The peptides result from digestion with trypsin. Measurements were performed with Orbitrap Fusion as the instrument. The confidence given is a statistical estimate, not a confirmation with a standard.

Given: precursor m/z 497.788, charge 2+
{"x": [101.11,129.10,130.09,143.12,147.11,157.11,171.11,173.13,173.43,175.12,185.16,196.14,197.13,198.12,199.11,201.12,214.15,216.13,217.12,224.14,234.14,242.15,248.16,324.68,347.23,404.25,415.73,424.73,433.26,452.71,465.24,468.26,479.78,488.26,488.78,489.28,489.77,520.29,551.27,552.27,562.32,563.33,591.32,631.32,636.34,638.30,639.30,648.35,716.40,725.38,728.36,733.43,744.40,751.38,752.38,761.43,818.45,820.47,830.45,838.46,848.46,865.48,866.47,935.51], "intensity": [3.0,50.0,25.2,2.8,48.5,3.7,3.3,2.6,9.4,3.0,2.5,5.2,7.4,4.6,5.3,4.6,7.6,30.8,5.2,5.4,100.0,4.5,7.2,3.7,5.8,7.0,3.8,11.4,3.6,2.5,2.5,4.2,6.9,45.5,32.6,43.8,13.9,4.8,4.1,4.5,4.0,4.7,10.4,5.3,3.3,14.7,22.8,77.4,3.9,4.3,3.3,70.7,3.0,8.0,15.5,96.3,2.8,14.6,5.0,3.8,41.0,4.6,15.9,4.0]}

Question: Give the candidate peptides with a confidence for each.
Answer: RLYSAGISK
Reliability: very high
Not ruled out: -

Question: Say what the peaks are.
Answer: y2 at 234.14 | b7 at 761.43 | b6 at 648.35 | a7 at 733.43 | y1-H2O at 129.10 | y1 at 147.11 | p-NH3++ at 489.28 | b8 at 848.46 | p-H2O++ at 488.78 | y2-H2O at 216.13 | y1-NH3 at 130.09 | a8 at 820.47 | b8++ at 424.73 | b5 at 591.32 | y4 at 404.25 | y3 at 347.23 | b6-NH3 at 631.32 | y2-NH3 at 217.12 | b8-H2O at 830.45 | b4 at 520.29 | a5 at 563.33 | int. IS at 201.12 | int. AGI at 242.15 | y7 at 725.38 | y6 at 562.32 | b8-H2O++ at 415.73 | b6++ at 324.68 | b3 at 433.26 | int. GI at 171.11 | b7-NH3 at 744.40 | imm. K at 101.11 | int. GI-CO at 143.12 | int. IS-CO at 173.13